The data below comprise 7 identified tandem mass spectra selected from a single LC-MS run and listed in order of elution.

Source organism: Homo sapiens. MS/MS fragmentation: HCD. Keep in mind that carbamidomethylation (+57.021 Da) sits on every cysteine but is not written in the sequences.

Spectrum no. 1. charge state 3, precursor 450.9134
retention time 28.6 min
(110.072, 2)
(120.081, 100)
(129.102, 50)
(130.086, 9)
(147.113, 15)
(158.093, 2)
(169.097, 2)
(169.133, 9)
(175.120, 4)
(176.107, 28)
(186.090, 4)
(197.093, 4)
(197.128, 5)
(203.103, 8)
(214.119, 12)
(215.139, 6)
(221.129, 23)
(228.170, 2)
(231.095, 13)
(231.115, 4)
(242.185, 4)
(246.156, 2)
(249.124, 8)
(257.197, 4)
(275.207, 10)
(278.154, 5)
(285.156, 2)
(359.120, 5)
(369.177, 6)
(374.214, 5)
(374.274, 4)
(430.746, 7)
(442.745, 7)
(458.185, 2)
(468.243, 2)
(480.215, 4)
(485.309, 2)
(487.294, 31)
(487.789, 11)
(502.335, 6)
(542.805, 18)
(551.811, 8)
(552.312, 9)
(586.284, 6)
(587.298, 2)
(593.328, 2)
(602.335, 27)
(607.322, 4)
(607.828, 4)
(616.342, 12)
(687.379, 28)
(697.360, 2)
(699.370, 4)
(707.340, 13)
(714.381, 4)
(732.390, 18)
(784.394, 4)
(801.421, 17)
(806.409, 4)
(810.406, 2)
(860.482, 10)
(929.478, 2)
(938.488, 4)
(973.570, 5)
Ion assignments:
147.113	y1 +K
275.207	y2 +K
374.274	y3 +V
502.335	y4 +Q
732.390	y6 +DD
860.482	y7 +K
430.746	y7++
973.570	y8 +L
487.294	y8++
551.811	y9++ +E
602.335	y10++ +T
249.124	b2 +FT
129.102	y1-H2O
130.086	y1-NH3
257.197	y2-H2O
485.309	y4-NH3
714.381	y6-H2O
542.805	y9-H2O++
593.328	y10-H2O++
231.115	b2-H2O
221.129	a2
228.170	internal-VK
242.185	internal-LK
359.120	internal-DDQ
120.081	imm. F
552.312	y9++ iso1
Sequence: FTELKDDQVKK - 0.99
Share of listed intensity explained: 60%
Cleavages seen: 9 of 10

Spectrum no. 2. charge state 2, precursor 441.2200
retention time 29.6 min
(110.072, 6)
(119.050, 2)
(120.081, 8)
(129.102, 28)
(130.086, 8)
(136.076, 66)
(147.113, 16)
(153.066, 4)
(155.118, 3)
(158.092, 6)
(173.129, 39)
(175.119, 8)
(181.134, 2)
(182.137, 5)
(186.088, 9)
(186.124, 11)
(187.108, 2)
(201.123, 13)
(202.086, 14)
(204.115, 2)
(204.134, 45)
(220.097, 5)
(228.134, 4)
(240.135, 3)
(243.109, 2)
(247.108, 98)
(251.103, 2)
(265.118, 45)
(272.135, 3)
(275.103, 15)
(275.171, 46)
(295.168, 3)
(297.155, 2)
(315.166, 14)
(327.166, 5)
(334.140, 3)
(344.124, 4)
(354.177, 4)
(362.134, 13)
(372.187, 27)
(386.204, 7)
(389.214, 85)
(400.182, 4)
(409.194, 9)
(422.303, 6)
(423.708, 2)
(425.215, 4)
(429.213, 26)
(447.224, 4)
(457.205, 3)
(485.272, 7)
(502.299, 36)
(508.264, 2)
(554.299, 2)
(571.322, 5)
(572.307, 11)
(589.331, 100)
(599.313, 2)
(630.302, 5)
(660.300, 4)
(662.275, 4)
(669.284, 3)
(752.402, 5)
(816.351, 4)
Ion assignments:
147.113	y1 +K
204.134	y2 +G
275.171	y3 +A
389.214	y4 +N
502.299	y5 +L
589.331	y6 +S
295.168	y6++
129.102	y1-H2O
130.086	y1-NH3
186.124	y2-H2O
187.108	y2-NH3
372.187	y4-NH3
485.272	y5-NH3
571.322	y6-H2O
572.307	y6-NH3
275.103	b2-H2O
362.134	b3-H2O
660.300	b6-H2O
265.118	a2
158.092	internal-NA-CO
173.129	internal-SL-CO
186.088	internal-NA
201.123	internal-SL
228.134	internal-LN
243.109	internal-NAG
251.103	internal-YS
297.155	internal-SLN-H2O
315.166	internal-SLN
386.204	internal-SLNA
136.076	imm. Y
Sequence: EYSLNAGK - 0.99
Share of listed intensity explained: 72%
Cleavages seen: 6 of 7

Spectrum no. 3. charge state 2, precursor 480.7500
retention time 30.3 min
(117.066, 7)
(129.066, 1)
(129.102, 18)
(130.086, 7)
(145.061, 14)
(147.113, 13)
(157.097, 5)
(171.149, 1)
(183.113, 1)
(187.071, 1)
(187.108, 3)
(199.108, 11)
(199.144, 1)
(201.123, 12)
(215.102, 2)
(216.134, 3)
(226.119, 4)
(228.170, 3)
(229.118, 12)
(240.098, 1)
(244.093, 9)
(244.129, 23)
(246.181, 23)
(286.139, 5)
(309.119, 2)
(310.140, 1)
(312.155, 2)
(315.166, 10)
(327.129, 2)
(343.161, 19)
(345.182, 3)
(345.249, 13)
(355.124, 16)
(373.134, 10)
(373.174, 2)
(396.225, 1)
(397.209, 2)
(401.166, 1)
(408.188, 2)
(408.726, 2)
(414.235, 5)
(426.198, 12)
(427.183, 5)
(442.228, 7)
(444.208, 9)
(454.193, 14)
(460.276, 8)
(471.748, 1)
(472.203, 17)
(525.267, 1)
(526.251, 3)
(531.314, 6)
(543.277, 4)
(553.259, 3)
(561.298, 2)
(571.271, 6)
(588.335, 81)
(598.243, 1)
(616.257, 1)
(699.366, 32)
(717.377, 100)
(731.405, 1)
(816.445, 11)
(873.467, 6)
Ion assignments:
147.113	y1 +K
246.181	y2 +V
345.249	y3 +V
460.276	y4 +D
531.314	y5 +A
588.335	y6 +G
717.377	y7 +E
816.445	y8 +V
408.726	y8++
873.467	y9 +G
145.061	b2 +SG
244.129	b3 +V
373.174	b4 +E
616.257	b7 +GAD
129.102	y1-H2O
130.086	y1-NH3
228.170	y2-H2O
699.366	y7-H2O
226.119	b3-H2O
598.243	b7-H2O
117.066	a2
216.134	a3
471.748	parent-H2O++
129.066	internal-GA
157.097	internal-GV
171.149	internal-VV-CO
187.071	internal-EG
187.108	internal-DV-CO
199.144	internal-VV
201.123	internal-VE-CO
215.102	internal-DV
229.118	internal-VE
244.093	internal-GAD
286.139	internal-GVE
343.161	internal-GVEG
373.134	internal-EGAD
Sequence: SGVEGADVVK - 0.90
Share of listed intensity explained: 76%
Cleavages seen: 9 of 9

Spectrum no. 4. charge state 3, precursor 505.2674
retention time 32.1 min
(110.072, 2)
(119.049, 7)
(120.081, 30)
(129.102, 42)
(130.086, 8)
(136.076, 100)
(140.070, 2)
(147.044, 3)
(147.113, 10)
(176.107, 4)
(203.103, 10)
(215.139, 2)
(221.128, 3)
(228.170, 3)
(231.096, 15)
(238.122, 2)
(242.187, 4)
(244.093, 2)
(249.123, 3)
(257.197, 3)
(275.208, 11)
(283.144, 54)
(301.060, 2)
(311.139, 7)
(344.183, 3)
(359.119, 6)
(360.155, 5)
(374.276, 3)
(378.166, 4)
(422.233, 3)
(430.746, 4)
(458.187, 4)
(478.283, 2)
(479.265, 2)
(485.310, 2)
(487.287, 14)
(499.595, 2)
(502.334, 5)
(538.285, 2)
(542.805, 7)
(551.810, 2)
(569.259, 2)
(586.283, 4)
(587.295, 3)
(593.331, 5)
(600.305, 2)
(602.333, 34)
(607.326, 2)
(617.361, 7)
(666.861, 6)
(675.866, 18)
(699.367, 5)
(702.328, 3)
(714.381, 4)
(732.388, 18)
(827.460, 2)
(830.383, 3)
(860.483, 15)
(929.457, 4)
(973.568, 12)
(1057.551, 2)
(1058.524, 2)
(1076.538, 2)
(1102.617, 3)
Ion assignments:
147.113	y1 +K
275.208	y2 +K
374.276	y3 +V
502.334	y4 +Q
617.361	y5 +D
732.388	y6 +D
860.483	y7 +K
430.746	y7++
973.568	y8 +L
487.287	y8++
1102.617	y9 +E
551.810	y9++
602.333	y10++ +T
675.866	y11++ +F
311.139	b2 +YF
129.102	y1-H2O
130.086	y1-NH3
257.197	y2-H2O
485.310	y4-NH3
714.381	y6-H2O
422.233	y7-NH3++
478.283	y8-H2O++
542.805	y9-H2O++
593.331	y10-H2O++
666.861	y11-H2O++
283.144	a2
499.595	parent-NH3+++
203.103	internal-TE-CO
221.128	internal-FT-CO
228.170	internal-VK
231.096	internal-TE
242.187	internal-LK
244.093	internal-DQ
249.123	internal-FT
344.183	internal-TEL
359.119	internal-DDQ
360.155	internal-FTE-H2O
378.166	internal-FTE
458.187	internal-DDQV
120.081	imm. F
136.076	imm. Y
Sequence: YFTELKDDQVKK - 0.99
Share of listed intensity explained: 88%
Cleavages seen: 11 of 11

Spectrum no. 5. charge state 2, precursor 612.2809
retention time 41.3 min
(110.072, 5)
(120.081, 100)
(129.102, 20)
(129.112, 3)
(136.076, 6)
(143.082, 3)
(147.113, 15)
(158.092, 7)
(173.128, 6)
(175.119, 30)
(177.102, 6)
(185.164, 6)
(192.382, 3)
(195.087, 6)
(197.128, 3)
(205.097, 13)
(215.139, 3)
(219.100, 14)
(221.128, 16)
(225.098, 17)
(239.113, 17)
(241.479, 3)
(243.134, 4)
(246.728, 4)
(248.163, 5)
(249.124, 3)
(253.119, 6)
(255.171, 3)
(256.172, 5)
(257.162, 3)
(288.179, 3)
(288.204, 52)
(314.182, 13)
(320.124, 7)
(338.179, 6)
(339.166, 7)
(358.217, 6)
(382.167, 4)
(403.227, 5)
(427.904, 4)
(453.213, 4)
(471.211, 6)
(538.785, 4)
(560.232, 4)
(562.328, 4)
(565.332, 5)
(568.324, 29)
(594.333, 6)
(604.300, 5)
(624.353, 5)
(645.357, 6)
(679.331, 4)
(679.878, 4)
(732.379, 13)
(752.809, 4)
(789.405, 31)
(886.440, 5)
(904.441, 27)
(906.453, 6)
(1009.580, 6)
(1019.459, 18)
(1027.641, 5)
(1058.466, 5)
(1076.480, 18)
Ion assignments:
175.119	y1 +R
288.204	y2 +I
403.227	y3 +D
645.357	y5 +LE
732.379	y6 +S
789.405	y7 +G
904.441	y8 +D
1019.459	y9 +D
1076.480	y10 +G
205.097	b2 +FG
320.124	b3 +D
158.092	y1-NH3
314.182	y5-H2O++
886.440	y8-H2O
1058.466	y10-H2O
177.102	a2
215.139	internal-LE-CO
243.134	internal-LE
120.081	imm. F
129.112	imm. R
Sequence: FGDDGSLEDIR - 0.99
Share of listed intensity explained: 55%
Cleavages seen: 9 of 10

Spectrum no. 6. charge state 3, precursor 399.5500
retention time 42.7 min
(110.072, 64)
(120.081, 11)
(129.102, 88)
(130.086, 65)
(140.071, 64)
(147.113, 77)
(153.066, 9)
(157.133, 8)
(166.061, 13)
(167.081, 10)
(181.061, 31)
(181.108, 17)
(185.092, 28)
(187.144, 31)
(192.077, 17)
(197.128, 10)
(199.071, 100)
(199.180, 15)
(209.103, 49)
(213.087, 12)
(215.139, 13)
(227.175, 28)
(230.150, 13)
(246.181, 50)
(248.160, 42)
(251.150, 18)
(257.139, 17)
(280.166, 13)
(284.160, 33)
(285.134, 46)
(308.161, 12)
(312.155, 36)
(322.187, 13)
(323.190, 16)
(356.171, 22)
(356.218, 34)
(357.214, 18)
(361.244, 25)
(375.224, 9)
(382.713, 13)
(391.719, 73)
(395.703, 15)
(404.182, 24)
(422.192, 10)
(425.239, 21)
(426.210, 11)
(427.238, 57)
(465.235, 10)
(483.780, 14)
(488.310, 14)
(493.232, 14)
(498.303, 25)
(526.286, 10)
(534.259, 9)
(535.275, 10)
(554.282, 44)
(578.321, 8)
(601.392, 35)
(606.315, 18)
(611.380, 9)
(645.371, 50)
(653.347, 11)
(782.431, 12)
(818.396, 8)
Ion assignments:
147.113	y1 +K
248.160	y2 +T
361.244	y3 +L
498.303	y4 +H
645.371	y5 +F
323.190	y5++
782.431	y6 +H
391.719	y6++
427.238	y7++ +A
483.780	y8++ +L
129.102	y1-H2O
130.086	y1-NH3
230.150	y2-H2O
382.713	y6-H2O++
213.087	b2-H2O
818.396	b7-H2O
322.187	internal-LAH
356.171	internal-AHF
422.192	internal-HFH
493.232	internal-AHFH
535.275	internal-HFHL
110.072	imm. H
120.081	imm. F
Sequence: ETLAHFHLTK - 0.90
Share of listed intensity explained: 43%
Cleavages seen: 8 of 9

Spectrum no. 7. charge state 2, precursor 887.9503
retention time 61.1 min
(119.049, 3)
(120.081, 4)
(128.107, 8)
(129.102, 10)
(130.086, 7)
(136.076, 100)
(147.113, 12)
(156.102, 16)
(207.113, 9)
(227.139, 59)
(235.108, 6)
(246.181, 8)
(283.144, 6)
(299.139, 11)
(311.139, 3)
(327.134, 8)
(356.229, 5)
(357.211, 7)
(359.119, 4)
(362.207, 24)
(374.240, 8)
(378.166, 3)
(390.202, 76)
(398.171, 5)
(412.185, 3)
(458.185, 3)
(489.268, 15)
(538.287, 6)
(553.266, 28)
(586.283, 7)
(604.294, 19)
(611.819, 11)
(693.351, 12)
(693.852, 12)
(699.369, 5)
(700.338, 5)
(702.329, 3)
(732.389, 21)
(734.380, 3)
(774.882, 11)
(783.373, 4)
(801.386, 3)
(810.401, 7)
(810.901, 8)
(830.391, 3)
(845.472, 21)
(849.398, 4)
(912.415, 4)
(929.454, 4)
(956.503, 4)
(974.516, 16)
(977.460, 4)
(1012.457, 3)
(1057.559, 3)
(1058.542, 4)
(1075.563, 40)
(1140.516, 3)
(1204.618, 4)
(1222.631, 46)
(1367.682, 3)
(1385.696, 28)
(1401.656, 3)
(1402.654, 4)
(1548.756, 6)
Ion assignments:
147.113	y1 +K
246.181	y2 +V
374.240	y3 +Q
489.268	y4 +D
604.294	y5 +D
732.389	y6 +K
845.472	y7 +L
974.516	y8 +E
1075.563	y9 +T
538.287	y9++
1222.631	y10 +F
611.819	y10++
1385.696	y11 +Y
693.351	y11++
1548.756	y12 +Y
774.882	y12++
810.401	y13++ +A
156.102	b1 +(ac)-L
227.139	b2 +A
390.202	b3 +Y
553.266	b4 +Y
700.338	b5 +F
801.386	b6 +T
1401.656	b11
129.102	y1-H2O
130.086	y1-NH3
356.229	y3-H2O
357.211	y3-NH3
586.283	y5-H2O
956.503	y8-H2O
1057.559	y9-H2O
1058.542	y9-NH3
1204.618	y10-H2O
1367.682	y11-H2O
783.373	b6-H2O
912.415	b7-H2O
128.107	a1
362.207	a3
207.113	internal-AY-CO
235.108	internal-AY
283.144	internal-YF-CO
299.139	internal-YY-CO
311.139	internal-YF
327.134	internal-YY
359.119	internal-DDQ
378.166	internal-FTE
398.171	internal-AYY
412.185	internal-YFT
458.185	internal-DDQV
120.081	imm. F
136.076	imm. Y
693.852	y11++ iso1
810.901	y13++ iso1
1402.654	b11 iso1
Sequence: (ac)-LAYYFTELKDDQVK - 0.99
Share of listed intensity explained: 96%
Cleavages seen: 13 of 13